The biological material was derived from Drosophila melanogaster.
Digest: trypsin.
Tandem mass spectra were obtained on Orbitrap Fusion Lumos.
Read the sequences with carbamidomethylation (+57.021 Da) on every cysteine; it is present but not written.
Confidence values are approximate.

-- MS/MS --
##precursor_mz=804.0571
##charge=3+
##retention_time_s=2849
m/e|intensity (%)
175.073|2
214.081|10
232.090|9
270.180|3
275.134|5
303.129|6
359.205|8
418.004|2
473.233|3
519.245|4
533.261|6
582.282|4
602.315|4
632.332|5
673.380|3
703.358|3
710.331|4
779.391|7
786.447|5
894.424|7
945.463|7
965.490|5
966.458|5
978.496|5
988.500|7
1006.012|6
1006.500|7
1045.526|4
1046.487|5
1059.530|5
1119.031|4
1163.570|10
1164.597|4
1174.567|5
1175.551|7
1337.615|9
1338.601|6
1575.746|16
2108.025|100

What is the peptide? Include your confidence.
SSGAPGSYKPISDPTADFLESQR (confidence 0.99)

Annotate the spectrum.
  2108.03 y19
  1575.75 y14
  1163.57 y10
  214.08 b3-H2O
  232.09 b3
  894.42 y7
  779.39 y6
  1006.01 y18^2+
  303.13 b4
  632.33 y5
  275.13 a4
  1045.53 b11
  582.28 y10^2+
  519.25 y4
  175.07 b2